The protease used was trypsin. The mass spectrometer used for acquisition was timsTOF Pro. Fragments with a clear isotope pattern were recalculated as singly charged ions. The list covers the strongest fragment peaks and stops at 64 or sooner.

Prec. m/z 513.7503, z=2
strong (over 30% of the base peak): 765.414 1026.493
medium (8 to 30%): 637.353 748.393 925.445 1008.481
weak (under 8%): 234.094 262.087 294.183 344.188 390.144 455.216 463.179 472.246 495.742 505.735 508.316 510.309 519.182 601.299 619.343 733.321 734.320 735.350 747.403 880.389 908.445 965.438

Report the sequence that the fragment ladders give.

At charge 2+, a precursor m/z of 513.7503 gives a neutral mass of 1025.486 Da.

Beginning at water plus a proton (19.018), read the y ions from the C-terminus:
y2 294.183: +275.165 = a gap (could be F + K, in either order)
y 508.316: +214.133 = a gap (could be L/I + T, in either order)
y 637.353: +129.037 = E
y 765.414: +128.061 = Q
y 925.445: +160.031 = C(+57.02)
From the final y ion to the whole peptide (MH+): 101.05 = T

b fragments, read from the N-terminus, starting with one proton (1.007):
b2 262.087: +261.080 = a gap (could be C(+57.02) + T, or M(+15.99) + N, in either order)
b3 390.144: +128.057 = Q
b4 519.182: +129.038 = E
b 733.321: +214.139 = a gap (could be L/I + T, in either order)
b 880.389: +147.068 = F
MH+ less water exceeds the last b ion by 128.09, corresponding to K

That gives TC(cam)QE<214.139>FK; these steps do not settle the rest.

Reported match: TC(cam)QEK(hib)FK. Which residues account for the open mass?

K(hib) accounts for the 214.139 gap (calc. 214.132).
Whole peptide: calculated 1025.485 Da, measured 1025.486.

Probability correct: 0.90
Peak annotations: 234.094 a2; 262.087 b2; 294.183 y2; 390.144 b3; 508.316 y3; 519.182 b4; 619.343 y4-H2O; 637.353 y4; 733.321 b5; 747.403 y5-H2O; 748.393 y5-NH3; 765.414 y5; 880.389 b6; 925.445 y6; 1026.493 parent